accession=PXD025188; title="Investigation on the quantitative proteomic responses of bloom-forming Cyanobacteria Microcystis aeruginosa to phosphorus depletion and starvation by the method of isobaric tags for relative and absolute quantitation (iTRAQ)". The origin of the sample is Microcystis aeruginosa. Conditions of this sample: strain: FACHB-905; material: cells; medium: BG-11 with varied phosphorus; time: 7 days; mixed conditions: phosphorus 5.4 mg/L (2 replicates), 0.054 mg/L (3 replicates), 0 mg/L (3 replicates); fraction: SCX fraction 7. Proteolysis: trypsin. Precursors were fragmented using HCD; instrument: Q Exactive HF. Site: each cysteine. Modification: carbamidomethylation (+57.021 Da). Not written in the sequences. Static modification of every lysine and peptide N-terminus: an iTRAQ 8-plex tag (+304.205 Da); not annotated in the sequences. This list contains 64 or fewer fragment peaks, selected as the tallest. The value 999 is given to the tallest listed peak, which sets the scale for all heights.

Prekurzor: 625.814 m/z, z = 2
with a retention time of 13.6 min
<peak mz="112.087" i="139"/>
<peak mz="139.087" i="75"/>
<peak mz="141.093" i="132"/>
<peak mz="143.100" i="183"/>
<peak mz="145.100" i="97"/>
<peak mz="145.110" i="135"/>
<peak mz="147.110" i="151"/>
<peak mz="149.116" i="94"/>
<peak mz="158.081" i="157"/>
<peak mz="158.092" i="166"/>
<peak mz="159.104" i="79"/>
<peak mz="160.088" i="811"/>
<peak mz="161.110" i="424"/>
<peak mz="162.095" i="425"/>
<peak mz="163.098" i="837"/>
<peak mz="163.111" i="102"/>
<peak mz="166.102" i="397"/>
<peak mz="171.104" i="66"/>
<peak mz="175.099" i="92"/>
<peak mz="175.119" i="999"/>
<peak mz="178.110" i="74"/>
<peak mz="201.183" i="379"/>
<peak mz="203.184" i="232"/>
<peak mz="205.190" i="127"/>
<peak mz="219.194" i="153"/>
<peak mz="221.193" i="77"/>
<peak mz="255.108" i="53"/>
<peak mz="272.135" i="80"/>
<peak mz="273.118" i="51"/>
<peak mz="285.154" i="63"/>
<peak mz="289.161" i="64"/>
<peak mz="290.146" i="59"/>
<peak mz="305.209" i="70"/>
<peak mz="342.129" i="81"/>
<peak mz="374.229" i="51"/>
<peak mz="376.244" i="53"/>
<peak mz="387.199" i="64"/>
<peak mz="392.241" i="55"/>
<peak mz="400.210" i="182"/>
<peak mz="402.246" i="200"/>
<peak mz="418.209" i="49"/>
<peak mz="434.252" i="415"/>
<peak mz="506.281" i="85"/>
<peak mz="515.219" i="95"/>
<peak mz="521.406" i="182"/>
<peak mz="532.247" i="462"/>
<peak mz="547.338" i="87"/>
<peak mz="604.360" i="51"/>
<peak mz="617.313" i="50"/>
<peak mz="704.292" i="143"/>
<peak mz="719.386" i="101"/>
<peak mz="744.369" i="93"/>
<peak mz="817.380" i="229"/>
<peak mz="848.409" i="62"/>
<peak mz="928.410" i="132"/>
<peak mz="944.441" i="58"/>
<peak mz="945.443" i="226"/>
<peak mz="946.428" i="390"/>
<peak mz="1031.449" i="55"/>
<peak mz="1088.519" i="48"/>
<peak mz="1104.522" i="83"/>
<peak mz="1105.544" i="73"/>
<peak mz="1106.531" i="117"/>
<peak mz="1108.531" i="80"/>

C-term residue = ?
It is arginine (R).

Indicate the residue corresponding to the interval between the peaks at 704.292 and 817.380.
The difference is 113.088, which corresponds to leucine or isoleucine (L/I), residue mass 113.084.

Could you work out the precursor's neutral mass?
A neutral mass of 1249.613 Da follows from (m/z − 1.00728) × 2.

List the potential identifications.
ELGDNQDR (0.99)

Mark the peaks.
mz,ion
175.119,y1
290.146,y2
418.209,y3
532.247,y4
704.292,y6
817.380,y7
434.252,b1
547.338,b2
604.360,b3
719.386,b4
158.092,y1-NH3
272.135,y2-H2O
273.118,y2-NH3
515.219,y4-NH3
112.087,immonium R-NH3

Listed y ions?
y1, y2, y3, y4, y6 and y7.

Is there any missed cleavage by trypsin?
No, none.

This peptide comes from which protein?
dITP/XTP pyrophosphatase (MAE_08200, B0JQI3), residues 100 to 107.